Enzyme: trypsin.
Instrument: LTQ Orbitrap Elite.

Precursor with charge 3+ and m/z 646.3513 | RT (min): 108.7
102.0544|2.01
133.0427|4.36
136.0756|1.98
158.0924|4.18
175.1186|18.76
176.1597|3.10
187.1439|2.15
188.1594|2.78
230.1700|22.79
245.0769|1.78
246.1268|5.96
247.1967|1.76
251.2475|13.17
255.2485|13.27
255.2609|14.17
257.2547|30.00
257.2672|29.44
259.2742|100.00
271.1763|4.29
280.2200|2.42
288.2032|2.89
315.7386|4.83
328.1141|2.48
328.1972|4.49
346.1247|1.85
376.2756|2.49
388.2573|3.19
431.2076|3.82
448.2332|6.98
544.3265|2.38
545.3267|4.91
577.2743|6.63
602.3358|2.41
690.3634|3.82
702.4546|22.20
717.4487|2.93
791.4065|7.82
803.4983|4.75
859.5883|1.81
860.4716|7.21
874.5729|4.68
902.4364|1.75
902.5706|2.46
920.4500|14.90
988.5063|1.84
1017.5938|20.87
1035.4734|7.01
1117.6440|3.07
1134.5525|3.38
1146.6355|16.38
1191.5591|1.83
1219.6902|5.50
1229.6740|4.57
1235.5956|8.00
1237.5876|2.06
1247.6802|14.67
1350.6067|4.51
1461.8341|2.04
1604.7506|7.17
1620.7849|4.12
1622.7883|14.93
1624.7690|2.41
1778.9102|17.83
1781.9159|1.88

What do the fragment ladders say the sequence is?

Precursor m/z 646.3513 at 3+ works out to 1936.032 Da neutral mass.

The y series goes from the C-terminus, and its starting value is water plus a proton (19.018):
y1 175.1186: +156.1008 = R
y2 288.2032: +113.0846 = L/I
y3 448.2332: +160.0300 = C(+57.02)
y4 577.2743: +129.0411 = E
y5 690.3634: +113.0891 = L/I
y6 791.4065: +101.0431 = T
y7 920.4500: +129.0435 = E
y8 1035.4734: +115.0234 = D
y9 1134.5525: +99.0791 = V
y10 1235.5956: +101.0431 = T
y11 1350.6067: +115.0111 = D
Going from the last y ion to the whole peptide (MH+): 586.43 = K(+229.16) with the terminal +229.16

b series from the N-terminal end, starting value H+ (1.007):
b2 702.4546: +701.4473 = a gap consistent with D + K(+229.16), after taking off the terminal +229.16
b3 803.4983: +101.0437 = T
b4 902.5706: +99.0723 = V
b5 1017.5938: +115.0232 = D
b6 1146.6355: +129.0417 = E
b7 1247.6802: +101.0447 = T

So the match is (tmt)-K(tmt)DTVDETIEC(cam)LR, and its mass works out to 1936.034 Da. Telling L from I takes more than these masses.

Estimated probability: 99%
Ions assigned:
ion	m/z
imm E	102.0544
imm C(cam)	133.0427
y1-NH3	158.0924
y1	175.1186
tag ion	230.1700
y2-NH3	271.1763
y2	288.2032
internal DET-H2O	328.1141
internal DET	346.1247
y3-NH3	431.2076
y3	448.2332
y4	577.2743
y5	690.3634
b2	702.4546
y6	791.4065
b3	803.4983
a4	874.5729
y7-H2O	902.4364
b4	902.5706
y7	920.4500
b5	1017.5938
y8	1035.4734
y9	1134.5525
b6	1146.6355
a7	1219.6902
b7-H2O	1229.6740
y10	1235.5956
b7	1247.6802
y11	1350.6067